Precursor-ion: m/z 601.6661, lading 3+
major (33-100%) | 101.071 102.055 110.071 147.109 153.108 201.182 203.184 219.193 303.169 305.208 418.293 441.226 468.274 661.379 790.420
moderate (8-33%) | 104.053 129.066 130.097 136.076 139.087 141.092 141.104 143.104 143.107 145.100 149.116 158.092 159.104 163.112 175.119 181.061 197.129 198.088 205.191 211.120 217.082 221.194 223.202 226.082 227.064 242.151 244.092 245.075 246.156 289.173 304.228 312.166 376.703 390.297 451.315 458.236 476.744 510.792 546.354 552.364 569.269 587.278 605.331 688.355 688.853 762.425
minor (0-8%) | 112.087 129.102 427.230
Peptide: [iTRAQ8plex]-YHFEALADTK[iTRAQ8plex]
Assignment confidence: 0.98
Close rivals: -
Molecular formula: C69[13C]14H127N19[15N]2O23
Monoisotopic mass: 1801.9824 Da
Precursor mass error: -3.3 ppm
Share of listed intensity explained: 24%
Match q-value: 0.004
Annotation: 102.055 immonium E, 110.071 immonium H, 136.076 immonium Y, 303.169 b2^2, 376.703 b3^2, 441.226 b4^2, 451.315 y1, 468.274 b1, 476.744 b5^2, 552.364 y2, 605.331 b2

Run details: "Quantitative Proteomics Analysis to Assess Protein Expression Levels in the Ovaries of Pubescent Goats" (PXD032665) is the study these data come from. organism=Capra hircus. Sample details: strain: Anhui white goat; material: ovary; itraq mix: prepubertal and pubertal ovaries. Proteolysis was carried out with trypsin. Instrument of acquisition: Q Exactive HF.